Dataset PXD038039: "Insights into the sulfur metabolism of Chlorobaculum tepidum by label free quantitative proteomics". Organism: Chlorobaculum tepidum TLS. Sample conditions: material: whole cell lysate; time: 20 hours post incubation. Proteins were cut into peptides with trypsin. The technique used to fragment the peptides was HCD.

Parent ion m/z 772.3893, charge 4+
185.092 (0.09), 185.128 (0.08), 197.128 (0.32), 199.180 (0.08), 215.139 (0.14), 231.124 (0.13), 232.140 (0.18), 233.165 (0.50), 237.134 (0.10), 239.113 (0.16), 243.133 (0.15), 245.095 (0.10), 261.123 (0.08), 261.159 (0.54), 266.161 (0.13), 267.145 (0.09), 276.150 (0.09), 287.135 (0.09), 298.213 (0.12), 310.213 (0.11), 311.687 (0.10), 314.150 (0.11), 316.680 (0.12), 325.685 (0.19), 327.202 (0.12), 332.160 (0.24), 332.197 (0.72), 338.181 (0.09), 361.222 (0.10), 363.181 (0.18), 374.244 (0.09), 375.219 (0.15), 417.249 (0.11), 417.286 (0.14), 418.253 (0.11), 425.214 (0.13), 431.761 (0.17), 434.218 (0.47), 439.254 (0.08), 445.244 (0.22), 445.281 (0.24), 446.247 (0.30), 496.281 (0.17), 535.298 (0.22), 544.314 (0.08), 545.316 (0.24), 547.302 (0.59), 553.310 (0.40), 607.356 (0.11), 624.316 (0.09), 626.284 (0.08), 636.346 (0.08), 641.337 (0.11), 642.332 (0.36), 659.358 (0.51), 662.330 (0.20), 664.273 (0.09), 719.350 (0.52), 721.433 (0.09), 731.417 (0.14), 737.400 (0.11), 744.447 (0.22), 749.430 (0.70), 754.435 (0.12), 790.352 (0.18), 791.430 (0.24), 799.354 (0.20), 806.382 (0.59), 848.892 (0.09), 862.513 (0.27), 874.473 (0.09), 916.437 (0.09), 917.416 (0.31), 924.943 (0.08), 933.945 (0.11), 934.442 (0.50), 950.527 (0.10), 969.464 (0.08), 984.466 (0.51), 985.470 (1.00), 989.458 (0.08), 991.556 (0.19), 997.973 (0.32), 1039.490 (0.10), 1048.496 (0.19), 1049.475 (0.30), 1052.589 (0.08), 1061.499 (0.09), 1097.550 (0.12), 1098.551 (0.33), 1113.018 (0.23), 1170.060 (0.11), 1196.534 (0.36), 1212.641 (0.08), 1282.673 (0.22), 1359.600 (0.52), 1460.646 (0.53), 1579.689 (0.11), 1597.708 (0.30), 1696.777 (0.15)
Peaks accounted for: y2 = 232.14 | y3 = 363.18 | y4 = 434.22 | y5 = 547.30 | y6 = 662.33 | y7 = 719.35 | y8 = 806.38 | y9 = 934.44 | y10 = 1049.48 | y11 = 1196.53 | y12 = 1359.60 | y13 = 1460.65 | y14 = 1597.71 | y14^2 = 799.35 | y15 = 1696.78 | y15^2 = 848.89 | y17^2 = 933.95 | y18^2 = 969.46 | y19^2 = 997.97 | y20^2 = 1048.50 | y21^2 = 1113.02 | b2 = 266.16 | b5 = 553.31 | b6^2 = 325.69 | b7 = 749.43 | b7^2 = 375.22 | b8 = 862.51 | b8^2 = 431.76 | b9 = 991.56 | b9^2 = 496.28 | y9-18 = 916.44 | y9-17 = 917.42 | y14-18 = 1579.69 | y14-18^2 = 790.35 | y17-18^2 = 924.94 | y19-17^2 = 989.46 | y20-18^2 = 1039.49 | b5-18 = 535.30 | b6-18^2 = 316.68 | b7-18 = 731.42 | a7 = 721.43 | int. LA = 185.13 | int. VP = 197.13 | int. IE-28 = 215.14 | int. VH = 237.13 | int. HT = 239.11 | int. IE = 243.13 | int. TGAG = 287.14 | int. PVI = 310.21 | int. VHT = 338.18 | int. HSTV = 425.21 | int. PVIE = 439.25
Sequence: KHSTVPVIETGAGIVHTYFDQSGDLAMGR - near certain, 98%
Molecular formula: C135H212N38O43S; Monoisotopic mass: 3085.5291 Da; Precursor mass error: -0.3 ppm; Explained intensity: 56%; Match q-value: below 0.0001; Measured neutral mass: 3085.528 Da; Residues the ladder does not order: K1-H2, S3-V5, G13-I14, G28-R29
Apparently also in the isolation window: FLAIIPYVADEYK, charge 2, m/z 771.42; its peaks: b2 = 261.16 | b3 = 332.20 | b4 = 445.28 | y8 = 984.47 | y9 = 1097.55